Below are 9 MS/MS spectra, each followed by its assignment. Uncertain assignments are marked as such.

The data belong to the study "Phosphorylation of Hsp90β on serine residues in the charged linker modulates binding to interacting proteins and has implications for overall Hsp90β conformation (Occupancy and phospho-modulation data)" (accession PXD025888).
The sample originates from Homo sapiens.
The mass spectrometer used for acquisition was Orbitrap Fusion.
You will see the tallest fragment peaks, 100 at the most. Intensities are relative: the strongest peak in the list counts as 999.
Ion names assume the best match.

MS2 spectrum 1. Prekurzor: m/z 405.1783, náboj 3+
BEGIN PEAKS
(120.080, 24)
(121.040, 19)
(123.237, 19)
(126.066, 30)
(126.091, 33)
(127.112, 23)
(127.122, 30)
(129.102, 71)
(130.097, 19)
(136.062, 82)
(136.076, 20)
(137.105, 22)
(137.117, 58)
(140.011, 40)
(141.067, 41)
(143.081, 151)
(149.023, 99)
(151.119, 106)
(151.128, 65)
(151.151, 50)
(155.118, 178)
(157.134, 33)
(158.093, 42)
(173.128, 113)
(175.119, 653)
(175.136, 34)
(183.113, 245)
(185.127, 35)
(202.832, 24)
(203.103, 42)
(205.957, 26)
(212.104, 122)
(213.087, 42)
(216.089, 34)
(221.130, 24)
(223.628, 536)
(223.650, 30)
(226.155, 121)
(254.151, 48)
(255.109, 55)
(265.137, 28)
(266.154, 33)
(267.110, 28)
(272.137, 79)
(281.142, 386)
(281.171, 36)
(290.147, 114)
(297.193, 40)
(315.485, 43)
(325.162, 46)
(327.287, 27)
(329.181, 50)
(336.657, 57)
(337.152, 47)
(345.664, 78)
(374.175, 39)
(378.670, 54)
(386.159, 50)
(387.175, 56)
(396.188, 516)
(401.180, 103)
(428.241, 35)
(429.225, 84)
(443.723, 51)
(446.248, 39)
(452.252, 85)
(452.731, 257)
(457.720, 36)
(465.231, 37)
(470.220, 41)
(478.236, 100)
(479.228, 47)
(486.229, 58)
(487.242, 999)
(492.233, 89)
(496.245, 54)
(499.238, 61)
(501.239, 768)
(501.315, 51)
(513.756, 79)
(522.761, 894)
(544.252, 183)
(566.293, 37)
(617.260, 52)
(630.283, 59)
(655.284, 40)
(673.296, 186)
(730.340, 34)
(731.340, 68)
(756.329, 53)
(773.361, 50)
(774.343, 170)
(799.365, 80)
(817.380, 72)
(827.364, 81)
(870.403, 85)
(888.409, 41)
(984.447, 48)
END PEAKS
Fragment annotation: 143.081 -> b2; 158.093 -> y1-NH3; 175.119 -> y1; 212.104 -> b3-H3PO4; 223.628 -> y3^2; 272.137 -> y2-H2O; 281.142 -> y4^2; 290.147 -> y2; 336.657 -> y5-H2O^2; 337.152 -> y5-NH3^2; 345.664 -> y5^2; 396.188 -> y6^2; 401.180 -> int. EDR; 428.241 -> y3-H2O; 429.225 -> y3-NH3; 443.723 -> y7-H2O^2; 446.248 -> y3; 452.731 -> y7^2; 487.242 -> y8-H3PO4^2; 522.761 -> y9-H3PO4^2; 544.252 -> y4-NH3; 673.296 -> y5-NH3; 773.361 -> y6-H2O; 774.343 -> y6-NH3
Interpretation: AAS[Phospho]LTEDRDR [confident, 99%]
PTMs: phosphorylation on S3
Calculated mass: 1212.5136 Da
Explained intensity: 55%
Cleavages seen: 8 of 9
Residues whose order the peaks leave open: none

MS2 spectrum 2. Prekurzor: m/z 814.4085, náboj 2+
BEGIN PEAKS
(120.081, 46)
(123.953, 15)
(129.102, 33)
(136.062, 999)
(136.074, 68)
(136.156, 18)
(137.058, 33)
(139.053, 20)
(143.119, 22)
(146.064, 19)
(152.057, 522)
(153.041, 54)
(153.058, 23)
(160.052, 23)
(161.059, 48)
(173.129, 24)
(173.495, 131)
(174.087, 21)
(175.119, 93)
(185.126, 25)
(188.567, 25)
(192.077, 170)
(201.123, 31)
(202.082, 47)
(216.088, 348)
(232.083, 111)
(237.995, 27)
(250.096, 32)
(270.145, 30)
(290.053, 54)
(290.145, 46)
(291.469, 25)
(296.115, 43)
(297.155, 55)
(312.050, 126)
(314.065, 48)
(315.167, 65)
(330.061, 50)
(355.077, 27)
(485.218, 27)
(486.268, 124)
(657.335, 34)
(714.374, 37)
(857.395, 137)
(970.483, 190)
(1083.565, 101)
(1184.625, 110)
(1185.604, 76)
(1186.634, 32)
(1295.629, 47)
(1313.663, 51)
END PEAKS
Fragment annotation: 136.074 -> Imm-Y; 174.087 -> a2; 175.119 -> y1; 202.082 -> b2; 290.145 -> y2; 297.155 -> b3-H2O; 315.167 -> b3; 485.218 -> int. LY[Phospho]K; 486.268 -> y4; 657.335 -> y10^2; 857.395 -> y6; 970.483 -> y7; 1083.565 -> y8; 1184.625 -> y9; 1295.629 -> y10-H2O; 1313.663 -> y10
Interpretation: NSLETLLY[Phospho]KPVDR [confident, 99%]
PTMs: phosphorylation on Y8
Calculated mass: 1626.8018 Da
Explained intensity: 27%
Cleavages seen: 9 of 12
Residues whose order the peaks leave open: N1-S2, Y8-K9, P10-V11

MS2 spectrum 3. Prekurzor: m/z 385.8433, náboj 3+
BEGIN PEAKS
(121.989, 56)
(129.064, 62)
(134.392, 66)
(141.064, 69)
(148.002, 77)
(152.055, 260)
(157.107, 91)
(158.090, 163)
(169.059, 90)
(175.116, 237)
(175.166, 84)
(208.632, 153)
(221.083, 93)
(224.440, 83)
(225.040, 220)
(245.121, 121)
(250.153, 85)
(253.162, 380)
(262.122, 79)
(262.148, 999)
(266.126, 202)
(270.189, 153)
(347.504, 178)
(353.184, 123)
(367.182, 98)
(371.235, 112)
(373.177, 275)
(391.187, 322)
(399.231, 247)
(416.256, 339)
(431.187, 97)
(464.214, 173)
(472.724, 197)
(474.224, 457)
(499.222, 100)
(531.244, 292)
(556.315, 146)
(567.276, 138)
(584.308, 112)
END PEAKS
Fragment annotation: 157.107 -> y1-H2O; 158.090 -> y1-NH3; 175.116 -> y1; 245.121 -> y2-NH3; 253.162 -> b2-NH3; 262.148 -> y2; 266.126 -> y5-H3PO4^2; 270.189 -> b2; 353.184 -> parent-H3PO4^3; 371.235 -> a3; 373.177 -> y3-H2O; 391.187 -> y3; 399.231 -> b3; 472.724 -> y8-H3PO4^2; 474.224 -> y4-H3PO4; 531.244 -> y5-H3PO4; 556.315 -> a5; 567.276 -> b5-NH3; 584.308 -> b5
Interpretation: LREQGT[Phospho]ESR [confident, 99%]
PTMs: phosphorylation on T6
Calculated mass: 1154.5081 Da
Explained intensity: 66%
Cleavages seen: 6 of 8
Residues whose order the peaks leave open: L1-R2, Q4-G5

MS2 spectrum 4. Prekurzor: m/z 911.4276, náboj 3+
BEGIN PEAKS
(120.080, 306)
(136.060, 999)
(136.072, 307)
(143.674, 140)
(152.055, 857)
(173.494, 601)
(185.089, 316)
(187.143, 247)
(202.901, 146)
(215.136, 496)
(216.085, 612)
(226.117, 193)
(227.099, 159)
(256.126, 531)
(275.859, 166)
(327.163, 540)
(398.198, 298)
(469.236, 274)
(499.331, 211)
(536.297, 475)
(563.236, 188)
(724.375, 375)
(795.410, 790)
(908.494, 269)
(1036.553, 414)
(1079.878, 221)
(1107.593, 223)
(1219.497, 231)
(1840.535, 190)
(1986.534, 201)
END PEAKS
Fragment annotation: no assignments
Interpretation: unassigned

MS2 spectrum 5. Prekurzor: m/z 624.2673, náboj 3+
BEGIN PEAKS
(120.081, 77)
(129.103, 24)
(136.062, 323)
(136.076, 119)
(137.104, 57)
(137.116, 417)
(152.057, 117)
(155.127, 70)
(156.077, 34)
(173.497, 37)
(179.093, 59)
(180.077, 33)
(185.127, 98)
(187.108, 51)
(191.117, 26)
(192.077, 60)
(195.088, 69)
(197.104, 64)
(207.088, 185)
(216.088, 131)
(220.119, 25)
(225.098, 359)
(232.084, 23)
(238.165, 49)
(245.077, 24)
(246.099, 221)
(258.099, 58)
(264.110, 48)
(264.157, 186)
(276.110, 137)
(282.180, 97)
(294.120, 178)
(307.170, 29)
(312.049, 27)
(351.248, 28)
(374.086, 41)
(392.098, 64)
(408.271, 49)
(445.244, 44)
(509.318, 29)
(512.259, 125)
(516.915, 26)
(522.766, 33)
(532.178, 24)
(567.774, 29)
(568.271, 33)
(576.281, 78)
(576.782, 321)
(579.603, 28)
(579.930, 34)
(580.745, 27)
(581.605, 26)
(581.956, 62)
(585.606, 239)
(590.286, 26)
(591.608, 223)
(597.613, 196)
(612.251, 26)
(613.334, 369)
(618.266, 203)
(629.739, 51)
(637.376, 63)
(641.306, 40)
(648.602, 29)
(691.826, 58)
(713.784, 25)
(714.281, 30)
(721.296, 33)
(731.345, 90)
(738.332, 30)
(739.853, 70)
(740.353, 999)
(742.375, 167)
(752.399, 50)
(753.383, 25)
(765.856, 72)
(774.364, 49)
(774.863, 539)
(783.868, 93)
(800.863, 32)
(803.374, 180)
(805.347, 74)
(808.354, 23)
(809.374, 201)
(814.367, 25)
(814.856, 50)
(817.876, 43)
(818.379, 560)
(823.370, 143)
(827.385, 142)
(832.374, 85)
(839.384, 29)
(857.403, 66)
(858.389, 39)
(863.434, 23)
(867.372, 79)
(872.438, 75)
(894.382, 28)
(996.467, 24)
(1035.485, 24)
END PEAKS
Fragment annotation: 136.076 -> Imm-Y; 185.127 -> y1; 197.104 -> a2; 207.088 -> b2-H2O; 225.098 -> b2; 245.077 -> b4^2; 282.180 -> y2; 294.120 -> b3-H3PO4; 307.170 -> y5^2; 374.086 -> b3-H2O; 392.098 -> b3; 445.244 -> y3; 512.259 -> y8^2; 567.774 -> y9-H2O^2; 568.271 -> y9-NH3^2; 576.782 -> y9^2; 580.745 -> b10-H3PO4^2; 591.608 -> parent-H3PO4^3; 613.334 -> y5; 618.266 -> parent-H2O^3; 629.739 -> b10^2; 641.306 -> y10^2; 691.826 -> y11^2; 713.784 -> b12^2; 714.281 -> b12^2 iso1; 731.345 -> y12-H2O^2; 738.332 -> int. PTEER[Label:13C(6)15N(4)]D; 740.353 -> y12^2; 742.375 -> y6; 774.863 -> y13-H3PO4^2; 818.379 -> y14-H3PO4^2; 857.403 -> y7; 867.372 -> y14^2
Interpretation: HSS[Phospho]PTEER[Label:13C(6)15N(4)]DEPAYPR[Label:13C(6)15N(4)] [confident, 98%]
PTMs: phosphorylation on S3, a heavy SILAC label on R8 and a heavy SILAC label on R15
Calculated mass: 1869.7798 Da
Explained intensity: 52%
Cleavages seen: 13 of 14
Residues whose order the peaks leave open: P11-A12

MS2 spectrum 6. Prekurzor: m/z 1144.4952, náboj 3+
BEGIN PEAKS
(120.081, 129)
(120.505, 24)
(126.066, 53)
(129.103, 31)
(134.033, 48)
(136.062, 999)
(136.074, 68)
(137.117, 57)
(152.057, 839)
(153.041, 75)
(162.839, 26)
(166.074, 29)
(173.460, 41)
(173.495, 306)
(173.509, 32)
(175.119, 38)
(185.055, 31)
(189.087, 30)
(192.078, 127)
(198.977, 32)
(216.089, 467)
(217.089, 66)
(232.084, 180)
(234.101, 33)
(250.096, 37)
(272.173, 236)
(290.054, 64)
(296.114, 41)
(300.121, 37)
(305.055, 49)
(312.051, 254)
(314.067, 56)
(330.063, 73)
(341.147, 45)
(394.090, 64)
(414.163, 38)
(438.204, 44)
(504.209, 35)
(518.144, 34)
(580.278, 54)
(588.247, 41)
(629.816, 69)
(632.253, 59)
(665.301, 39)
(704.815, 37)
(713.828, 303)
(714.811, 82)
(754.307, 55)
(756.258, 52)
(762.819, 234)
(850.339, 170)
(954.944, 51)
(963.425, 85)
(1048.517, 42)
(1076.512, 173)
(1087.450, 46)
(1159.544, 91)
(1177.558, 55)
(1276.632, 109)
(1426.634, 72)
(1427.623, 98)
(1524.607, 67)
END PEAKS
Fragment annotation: no assignments
Interpretation: no reliable match

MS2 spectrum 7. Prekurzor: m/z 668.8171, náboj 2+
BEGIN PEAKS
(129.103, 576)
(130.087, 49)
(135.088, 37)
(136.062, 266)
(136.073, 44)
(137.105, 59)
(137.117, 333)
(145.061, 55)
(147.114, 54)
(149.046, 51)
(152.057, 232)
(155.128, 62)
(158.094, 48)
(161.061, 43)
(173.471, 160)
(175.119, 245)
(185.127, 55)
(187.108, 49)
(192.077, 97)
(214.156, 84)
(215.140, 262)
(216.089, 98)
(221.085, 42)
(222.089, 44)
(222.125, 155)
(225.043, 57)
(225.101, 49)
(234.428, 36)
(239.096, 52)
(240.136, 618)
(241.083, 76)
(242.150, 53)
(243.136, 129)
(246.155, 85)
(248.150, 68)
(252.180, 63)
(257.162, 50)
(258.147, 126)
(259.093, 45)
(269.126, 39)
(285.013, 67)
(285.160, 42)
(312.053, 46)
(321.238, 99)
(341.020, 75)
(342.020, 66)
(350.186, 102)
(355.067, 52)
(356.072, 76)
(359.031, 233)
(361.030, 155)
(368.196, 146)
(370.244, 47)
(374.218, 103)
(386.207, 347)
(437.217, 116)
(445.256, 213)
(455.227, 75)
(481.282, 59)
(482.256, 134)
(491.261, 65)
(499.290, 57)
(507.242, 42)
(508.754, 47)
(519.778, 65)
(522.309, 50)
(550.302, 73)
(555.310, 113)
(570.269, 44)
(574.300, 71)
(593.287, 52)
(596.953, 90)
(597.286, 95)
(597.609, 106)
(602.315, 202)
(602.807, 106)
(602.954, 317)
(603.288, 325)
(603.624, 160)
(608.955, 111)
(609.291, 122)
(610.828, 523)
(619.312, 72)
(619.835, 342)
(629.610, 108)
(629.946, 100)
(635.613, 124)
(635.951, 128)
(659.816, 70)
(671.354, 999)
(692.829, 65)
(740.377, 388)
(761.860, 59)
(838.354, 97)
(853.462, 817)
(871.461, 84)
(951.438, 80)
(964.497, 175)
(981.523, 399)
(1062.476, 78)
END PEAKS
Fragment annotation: 158.094 -> y1-NH3; 175.119 -> y1; 214.156 -> int. QL-CO; 240.136 -> b2-H2O; 242.150 -> int. QL; 246.155 -> y2; 257.162 -> int. KQ; 258.147 -> b2; 368.196 -> b3-H2O; 370.244 -> int. KQL; 374.218 -> y3; 386.207 -> b3; 445.256 -> y4; 481.282 -> b4-H2O; 491.261 -> y9-H3PO4^2; 499.290 -> b4; 555.310 -> y10-H3PO4^2; 574.300 -> y5; 619.835 -> parent-H3PO4^2; 659.816 -> parent-H2O^2; 671.354 -> y6; 740.377 -> y7-H3PO4; 838.354 -> y7; 853.462 -> y8-H3PO4; 951.438 -> y8; 981.523 -> y9-H3PO4; 1062.476 -> y9-NH3
Interpretation: EKQLS[Phospho]PEAQAR [confident, 99%]
PTMs: phosphorylation on S5
Calculated mass: 1335.6184 Da
Explained intensity: 41%
Cleavages seen: 9 of 10
Residues whose order the peaks leave open: E1-K2

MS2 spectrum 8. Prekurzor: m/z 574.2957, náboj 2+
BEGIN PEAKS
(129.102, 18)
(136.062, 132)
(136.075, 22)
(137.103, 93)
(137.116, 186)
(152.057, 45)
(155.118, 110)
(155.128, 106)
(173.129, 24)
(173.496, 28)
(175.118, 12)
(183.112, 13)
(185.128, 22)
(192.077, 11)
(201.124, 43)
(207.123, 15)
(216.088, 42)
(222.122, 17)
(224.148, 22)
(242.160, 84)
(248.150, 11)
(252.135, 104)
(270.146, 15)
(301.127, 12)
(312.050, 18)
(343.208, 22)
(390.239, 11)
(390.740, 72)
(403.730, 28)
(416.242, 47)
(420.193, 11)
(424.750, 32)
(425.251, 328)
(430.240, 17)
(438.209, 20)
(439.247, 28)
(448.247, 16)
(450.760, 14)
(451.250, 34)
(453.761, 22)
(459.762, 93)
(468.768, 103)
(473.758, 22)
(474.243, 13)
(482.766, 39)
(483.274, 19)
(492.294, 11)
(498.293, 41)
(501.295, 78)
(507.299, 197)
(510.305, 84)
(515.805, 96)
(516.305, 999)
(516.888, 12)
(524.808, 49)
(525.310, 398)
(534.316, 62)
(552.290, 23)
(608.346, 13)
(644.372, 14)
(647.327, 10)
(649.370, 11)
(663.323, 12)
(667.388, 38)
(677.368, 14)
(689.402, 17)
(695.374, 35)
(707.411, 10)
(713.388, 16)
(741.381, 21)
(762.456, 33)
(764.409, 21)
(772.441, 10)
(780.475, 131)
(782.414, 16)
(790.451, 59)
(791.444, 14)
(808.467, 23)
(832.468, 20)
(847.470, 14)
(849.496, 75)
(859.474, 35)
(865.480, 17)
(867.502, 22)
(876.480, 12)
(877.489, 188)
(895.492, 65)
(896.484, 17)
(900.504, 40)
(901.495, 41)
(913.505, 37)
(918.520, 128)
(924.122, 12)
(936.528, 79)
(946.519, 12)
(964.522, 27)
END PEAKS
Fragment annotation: 137.116 -> y1-H2O; 155.128 -> y1; 173.129 -> a2; 183.112 -> b2-H2O; 201.124 -> b2; 224.148 -> y2-H2O; 242.160 -> y2; 270.146 -> b3-H3PO4; 343.208 -> y3; 390.740 -> y7^2; 425.251 -> y8-H3PO4^2; 430.240 -> y4; 448.247 -> b9-H3PO4^2; 468.768 -> y9-H3PO4^2; 474.243 -> y8^2; 525.310 -> parent-H3PO4^2; 667.388 -> y6; 707.411 -> b7-H3PO4; 762.456 -> y7-H2O; 780.475 -> y7; 808.467 -> b8-H3PO4; 849.496 -> y8-H3PO4; 895.492 -> b9-H3PO4; 896.484 -> b9-H3PO4 iso1; 936.528 -> y9-H3PO4
Interpretation: LSS[Phospho]LR[Label:13C(6)15N(4)]ASTSK[Label:13C(6)15N(2)] [confident, 99%]
PTMs: phosphorylation on S3, a heavy SILAC label on R5 and a heavy SILAC label on K10
Calculated mass: 1146.5765 Da
Explained intensity: 34%
Cleavages seen: 7 of 9
Residues whose order the peaks leave open: L1-S2, R5-A6

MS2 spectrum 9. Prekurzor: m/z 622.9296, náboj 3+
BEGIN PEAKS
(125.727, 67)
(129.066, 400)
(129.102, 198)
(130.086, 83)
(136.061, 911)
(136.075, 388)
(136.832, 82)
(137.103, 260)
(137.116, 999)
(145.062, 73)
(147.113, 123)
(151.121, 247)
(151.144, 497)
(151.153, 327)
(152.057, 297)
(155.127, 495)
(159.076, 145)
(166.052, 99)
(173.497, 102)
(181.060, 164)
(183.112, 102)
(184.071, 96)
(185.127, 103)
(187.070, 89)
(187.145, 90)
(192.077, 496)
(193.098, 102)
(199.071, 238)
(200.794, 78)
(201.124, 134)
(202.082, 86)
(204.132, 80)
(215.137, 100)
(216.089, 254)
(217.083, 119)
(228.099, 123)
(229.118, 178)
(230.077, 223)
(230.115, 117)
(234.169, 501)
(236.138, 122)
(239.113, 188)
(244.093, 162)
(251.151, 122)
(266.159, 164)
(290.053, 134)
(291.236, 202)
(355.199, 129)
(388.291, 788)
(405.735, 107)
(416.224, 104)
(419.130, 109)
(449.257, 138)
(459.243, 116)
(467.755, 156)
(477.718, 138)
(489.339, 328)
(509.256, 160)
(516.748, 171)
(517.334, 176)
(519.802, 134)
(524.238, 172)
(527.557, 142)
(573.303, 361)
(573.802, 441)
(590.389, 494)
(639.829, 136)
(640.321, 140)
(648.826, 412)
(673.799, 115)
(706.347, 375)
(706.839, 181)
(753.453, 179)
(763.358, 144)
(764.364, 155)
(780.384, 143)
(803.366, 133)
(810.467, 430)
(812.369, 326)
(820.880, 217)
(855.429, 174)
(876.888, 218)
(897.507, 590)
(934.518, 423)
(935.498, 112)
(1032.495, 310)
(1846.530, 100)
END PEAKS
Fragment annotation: 129.066 -> b2; 136.075 -> Imm-Y; 137.116 -> y1-H2O; 155.127 -> y1; 244.093 -> b3; 291.236 -> y2; 388.291 -> y3; 405.735 -> y7^2; 449.257 -> y8^2; 489.339 -> y4; 590.389 -> y5; 648.826 -> y13-H3PO4^2; 706.347 -> y14-H3PO4^2; 706.839 -> y14-H3PO4^2 iso1; 753.453 -> y6; 763.358 -> y15-H3PO4^2; 810.467 -> y7; 812.369 -> y15^2; 820.880 -> y16-H3PO4^2; 897.507 -> y8
Interpretation: GADNDGS[Phospho]GSESGYTTPK[Label:13C(6)15N(2)]K[Label:13C(6)15N(2)] [possible, 60%] or GADNDGSGS[Phospho]ESGYTTPK[Label:13C(6)15N(2)]K[Label:13C(6)15N(2)] [unlikely, 35%]
These differ only in where the modification sits.